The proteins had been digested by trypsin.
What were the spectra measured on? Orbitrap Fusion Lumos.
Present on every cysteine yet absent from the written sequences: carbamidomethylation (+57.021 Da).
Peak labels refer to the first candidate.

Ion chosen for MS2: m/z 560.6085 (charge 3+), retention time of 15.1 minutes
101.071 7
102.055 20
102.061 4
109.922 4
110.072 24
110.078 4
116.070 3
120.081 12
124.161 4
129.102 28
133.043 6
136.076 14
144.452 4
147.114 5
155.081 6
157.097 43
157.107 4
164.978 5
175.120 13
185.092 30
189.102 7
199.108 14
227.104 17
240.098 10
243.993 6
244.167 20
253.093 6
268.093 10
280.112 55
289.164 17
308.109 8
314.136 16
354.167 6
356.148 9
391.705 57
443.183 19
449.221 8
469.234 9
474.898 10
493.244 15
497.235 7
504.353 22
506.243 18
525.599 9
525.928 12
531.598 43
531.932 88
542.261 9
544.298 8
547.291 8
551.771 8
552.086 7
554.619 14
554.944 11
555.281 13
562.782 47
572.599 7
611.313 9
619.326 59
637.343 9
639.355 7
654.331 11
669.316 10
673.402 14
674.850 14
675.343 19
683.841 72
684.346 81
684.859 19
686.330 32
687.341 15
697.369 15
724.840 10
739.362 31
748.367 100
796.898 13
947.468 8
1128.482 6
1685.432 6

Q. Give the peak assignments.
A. 175.120 (y1 +R), 289.164 (y2 +N), 391.705 (y6²⁺), 449.221 (y7²⁺ +D), 506.243 (y8²⁺ +N), 562.782 (y9²⁺ +L), 619.326 (y10²⁺ +L), 683.841 (y11²⁺ +E), 748.367 (y12²⁺ +E), 796.898 (y13²⁺ +P), 531.598 (y13³⁺), 185.092 (b2 +SP), 314.136 (b3 +E), 443.183 (b4 +E), 157.107 (y1-H2O), 497.235 (y8-H2O²⁺), 674.850 (y11-H2O²⁺), 675.343 (y11-NH3²⁺), 739.362 (y12-H2O²⁺), 157.097 (a2), 199.108 (internal PE-CO), 227.104 (internal PE), 253.093 (internal DH), 356.148 (internal PEE), 469.234 (internal PEEL), 102.055 (imm(E)), 110.072 (imm(H)), 684.346 (y11²⁺ iso1)

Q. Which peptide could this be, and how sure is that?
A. SPEELLNDHARENR
Estimated confidence: high
Alternative assignments: none